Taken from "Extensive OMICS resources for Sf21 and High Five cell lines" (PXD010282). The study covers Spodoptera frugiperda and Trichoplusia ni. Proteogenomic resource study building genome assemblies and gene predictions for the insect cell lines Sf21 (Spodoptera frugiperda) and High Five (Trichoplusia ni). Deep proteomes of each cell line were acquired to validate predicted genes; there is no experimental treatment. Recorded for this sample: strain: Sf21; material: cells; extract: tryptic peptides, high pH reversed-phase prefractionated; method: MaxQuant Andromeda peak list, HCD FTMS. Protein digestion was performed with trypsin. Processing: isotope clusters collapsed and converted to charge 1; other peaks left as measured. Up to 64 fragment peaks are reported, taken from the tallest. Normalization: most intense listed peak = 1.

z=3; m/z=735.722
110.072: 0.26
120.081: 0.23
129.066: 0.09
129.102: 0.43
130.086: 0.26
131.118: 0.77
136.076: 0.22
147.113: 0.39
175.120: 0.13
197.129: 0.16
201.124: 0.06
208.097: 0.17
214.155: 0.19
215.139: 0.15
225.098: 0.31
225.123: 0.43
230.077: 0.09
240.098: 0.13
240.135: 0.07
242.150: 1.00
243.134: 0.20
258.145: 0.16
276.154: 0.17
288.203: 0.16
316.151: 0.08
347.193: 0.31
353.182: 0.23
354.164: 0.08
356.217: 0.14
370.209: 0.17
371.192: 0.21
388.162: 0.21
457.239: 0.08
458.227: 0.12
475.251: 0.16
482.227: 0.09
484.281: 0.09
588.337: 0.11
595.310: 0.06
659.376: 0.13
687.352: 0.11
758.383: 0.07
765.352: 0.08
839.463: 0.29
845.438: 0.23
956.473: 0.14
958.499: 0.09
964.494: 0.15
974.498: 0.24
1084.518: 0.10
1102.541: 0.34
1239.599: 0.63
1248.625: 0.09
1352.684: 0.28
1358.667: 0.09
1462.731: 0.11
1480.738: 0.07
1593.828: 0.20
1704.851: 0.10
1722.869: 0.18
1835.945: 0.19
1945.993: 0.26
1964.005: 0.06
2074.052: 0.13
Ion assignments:
  147.113 y1 +K
  276.154 y2 +E
  347.193 y3 +A
  475.251 y4 +Q
  588.337 y5 +L
  659.376 y6 +A
  845.438 y8 +GE
  1102.541 y10 +EQ
  1239.599 y11 +H
  1352.684 y12 +L
  1480.738 y13 +Q
  1593.828 y14 +L
  1722.869 y15 +E
  1835.945 y16 +L
  1964.005 y17 +Q
  242.150 b2 +LQ
  370.209 b3 +Q
  129.102 y1-H2O
  130.086 y1-NH3
  258.145 y2-H2O
  457.239 y4-H2O
  458.227 y4-NH3
  956.473 y9-NH3
  1084.518 y10-H2O
  1462.731 y13-H2O
  1704.851 y15-H2O
  1945.993 y17-H2O
  2074.052 y18-H2O
  225.123 b2-NH3
  353.182 b3-NH3
  595.310 b5-NH3
  214.155 a2
  215.139 int(LE-CO)
  243.134 int(LE)
  356.217 int(LEL)
  371.192 int(QLE)
  110.072 immonium H
Possible identities:
#1 LQQLELQLHEQGEALQAEK (high)
Modified residues: none; Elemental formula: C95H157N27O33; Monoisotopic mass: 2204.1437 Da; Intensity explained: 66%; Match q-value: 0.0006; Protein match: SFRICE_013024 (SFRICE_013024, A0A2H1VVF5); Protein positions: 993-1011; Species: Spodoptera frugiperda; Neutral mass: 2204.144 Da; Order not shown by the fragments: L1-Q2, E10-Q11, G12-E13